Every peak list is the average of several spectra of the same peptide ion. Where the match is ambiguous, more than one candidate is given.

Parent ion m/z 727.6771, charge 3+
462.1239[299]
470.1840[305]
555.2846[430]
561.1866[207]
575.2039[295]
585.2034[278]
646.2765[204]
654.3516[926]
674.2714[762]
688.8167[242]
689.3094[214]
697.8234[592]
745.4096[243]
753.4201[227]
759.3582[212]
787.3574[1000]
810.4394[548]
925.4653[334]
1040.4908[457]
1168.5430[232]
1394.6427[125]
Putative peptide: IVDC[Carbamidomethyl]GELPEGADDGVVNFFK
Estimated confidence: 0.90
Modifications: carbamidomethylation on C4
Bond coverage: 9 of 19
Fragment ions: 555.2846 -> y4 | 654.3516 -> y5 | 753.4201 -> y6 | 810.4394 -> y7 | 925.4653 -> y8 | 1040.4908 -> y9 | 1168.5430 -> y11 | 1394.6427 -> y13 | 697.8234 -> y13^2+ | 674.2714 -> b6 | 787.3574 -> b7 | 688.8167 -> y13-H2O^2+ | 689.3094 -> y13-NH3^2+ | 646.2765 -> a6 | 759.3582 -> a7 | 462.1239 -> DC[Carbamidomethyl]GE internal | 470.1840 -> PEGAD internal | 585.2034 -> PEGADD internal

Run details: The material is from Zea mays. The fragments were produced by CID.